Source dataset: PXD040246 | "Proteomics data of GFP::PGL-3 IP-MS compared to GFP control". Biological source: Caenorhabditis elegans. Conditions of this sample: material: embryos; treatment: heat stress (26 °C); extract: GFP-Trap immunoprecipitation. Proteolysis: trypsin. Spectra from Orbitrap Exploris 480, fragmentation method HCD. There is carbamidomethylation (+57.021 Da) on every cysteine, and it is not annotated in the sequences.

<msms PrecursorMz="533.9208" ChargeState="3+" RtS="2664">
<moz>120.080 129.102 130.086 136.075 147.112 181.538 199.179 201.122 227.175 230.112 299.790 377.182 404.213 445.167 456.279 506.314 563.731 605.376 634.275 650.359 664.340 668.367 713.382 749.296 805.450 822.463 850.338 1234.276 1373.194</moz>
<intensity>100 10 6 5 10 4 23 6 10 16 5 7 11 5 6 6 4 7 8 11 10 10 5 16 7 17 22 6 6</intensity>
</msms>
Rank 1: IITQFFTDDDAGEK (99%)
Matched intensity: 70%
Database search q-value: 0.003
Measured neutral mass: 1598.741 Da
Annotated peaks:
mz,ion
120.080,imm(F)
129.102,y1-H2O+
130.086,y1-NH3+
147.112,y1+
199.179,a2+
227.175,b2+
230.112,internal TQ
377.182,internal TQF
404.213,y4+
456.279,b4+
563.731,y10-H2O++
634.275,y6+
749.296,y7+
850.338,y8+